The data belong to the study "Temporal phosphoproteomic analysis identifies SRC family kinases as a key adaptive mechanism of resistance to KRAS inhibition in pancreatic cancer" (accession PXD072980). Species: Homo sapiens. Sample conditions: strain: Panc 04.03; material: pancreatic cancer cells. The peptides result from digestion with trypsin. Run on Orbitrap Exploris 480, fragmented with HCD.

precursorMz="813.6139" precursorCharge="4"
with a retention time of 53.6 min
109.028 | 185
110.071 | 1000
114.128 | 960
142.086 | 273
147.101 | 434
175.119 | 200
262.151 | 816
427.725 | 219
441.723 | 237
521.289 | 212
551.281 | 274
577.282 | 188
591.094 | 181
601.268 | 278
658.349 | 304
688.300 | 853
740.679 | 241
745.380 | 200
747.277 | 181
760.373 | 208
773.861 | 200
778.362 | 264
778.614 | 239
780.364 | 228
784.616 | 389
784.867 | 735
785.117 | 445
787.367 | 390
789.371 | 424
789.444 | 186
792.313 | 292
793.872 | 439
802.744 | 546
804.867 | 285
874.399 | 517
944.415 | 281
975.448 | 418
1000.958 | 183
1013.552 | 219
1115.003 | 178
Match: (+304.21)-SEHSHSTT(+79.97)LPRDY(+79.97)STLTSVSSHDSR - uncertain; else (+304.21)-SEHSHS(+79.97)TTLPRDY(+79.97)STLTSVSSHDSR - outside chance; else (+304.21)-SEHSHST(+79.97)TLPRDY(+79.97)STLTSVSSHDSR - outside chance
The fragments leave the site open.
Protein: Integrin beta-4 (ITGB4, P16144) | Location: 1498-1522 | Organism: Homo sapiens | Observed mass: 3250.426 Da
Annotation (first sequence): imm(H) at 110.071; y6 at 688.300; y2 at 262.151; y8 at 874.399; y9 at 975.448; y7 at 787.367; b3 at 658.349; y16^2 at 944.415; y5 at 601.268; b5^2 at 441.723; b2 at 521.289; y1 at 175.119; b4 at 745.380; b8-98^2 at 577.282; y17^2 at 1000.958